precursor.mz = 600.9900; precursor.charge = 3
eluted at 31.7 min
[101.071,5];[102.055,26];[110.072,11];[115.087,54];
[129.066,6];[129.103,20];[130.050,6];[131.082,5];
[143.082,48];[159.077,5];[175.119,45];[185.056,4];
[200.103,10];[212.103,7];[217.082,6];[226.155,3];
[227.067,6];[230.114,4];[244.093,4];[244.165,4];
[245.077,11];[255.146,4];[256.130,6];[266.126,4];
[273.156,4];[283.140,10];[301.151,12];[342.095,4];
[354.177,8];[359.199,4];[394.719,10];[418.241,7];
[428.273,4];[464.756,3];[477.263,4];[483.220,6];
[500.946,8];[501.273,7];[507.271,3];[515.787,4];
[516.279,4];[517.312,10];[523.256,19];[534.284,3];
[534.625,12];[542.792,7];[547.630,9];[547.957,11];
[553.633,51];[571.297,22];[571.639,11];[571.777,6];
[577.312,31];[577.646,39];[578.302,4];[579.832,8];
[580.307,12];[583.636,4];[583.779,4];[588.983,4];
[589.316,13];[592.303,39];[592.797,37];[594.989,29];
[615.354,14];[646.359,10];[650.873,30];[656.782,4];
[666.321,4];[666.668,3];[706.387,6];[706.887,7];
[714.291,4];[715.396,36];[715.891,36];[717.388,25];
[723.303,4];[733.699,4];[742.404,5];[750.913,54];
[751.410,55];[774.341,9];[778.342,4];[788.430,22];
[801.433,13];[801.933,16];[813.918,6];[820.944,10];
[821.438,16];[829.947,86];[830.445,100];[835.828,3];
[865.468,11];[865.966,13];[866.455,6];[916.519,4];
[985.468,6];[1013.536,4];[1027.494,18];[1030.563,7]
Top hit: AAGTAEAAKNKAAEVKDR
Match confidence: near certain, 99%
Lower-ranked matches: -
Modifications: none | Calculated mass: 1799.9490 Da | Error: -0.4 ppm | Bonds covered: 16 of 17 | Observed mass: 1799.948 Da | Stretches of unproven order: K16-D17
Assigned peaks: 101.071 -> internal AG-CO, 102.055 -> immonium E, 115.087 -> a2, 129.066 -> internal AG, 131.082 -> internal GT-CO, 143.082 -> b2, 159.077 -> internal GT, 175.119 -> y1, 200.103 -> b3, 212.103 -> internal AGT-H2O, 230.114 -> internal AGT, 273.156 -> a4, 283.140 -> b4-H2O, 301.151 -> b4, 354.177 -> b5-H2O, 359.199 -> y6 2+, 394.719 -> y7 2+, 418.241 -> y3, 483.220 -> b6-H2O, 507.271 -> b11 2+, 515.787 -> y9 2+, 517.312 -> y4, 534.284 -> b12-NH3 2+, 534.625 -> y15 3+, 542.792 -> b12 2+, 553.633 -> y16 3+, 577.312 -> y17 3+, 577.646 -> y17 3+ 13C, 578.302 -> b13 2+, 579.832 -> y10 2+, 594.989 -> p-H2O 3+, 615.354 -> y11 2+, 646.359 -> y5, 650.873 -> y12 2+, 706.387 -> y13-H2O 2+, 706.887 -> y13-NH3 2+, 715.396 -> y13 2+, 717.388 -> y6, 742.404 -> y14-NH3 2+, 750.913 -> y14 2+, 751.410 -> y14 2+ 13C, 788.430 -> y7, 801.433 -> y15 2+, 801.933 -> y15 2+ 13C, 813.918 -> b17 2+, 820.944 -> y16-H2O 2+, 821.438 -> y16-NH3 2+, 829.947 -> y16 2+, 830.445 -> y16 2+ 13C, 865.468 -> y17 2+, 865.966 -> y17 2+ 13C, 916.519 -> y8, 1013.536 -> b11, 1030.563 -> y9

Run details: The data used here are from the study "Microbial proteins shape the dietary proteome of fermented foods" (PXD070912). Metaproteomic survey of 17 fermented foods, each analysed in triplicate, to measure how much microbial protein contributes to the food proteome. This subset holds three tempeh runs. Sample details: material: tempeh; extract: SDS lysate, S-Trap tryptic peptides. Proteolysis was carried out with trypsin. The mass spectrometer used was Orbitrap Exploris 480, with HCD as the fragmentation method.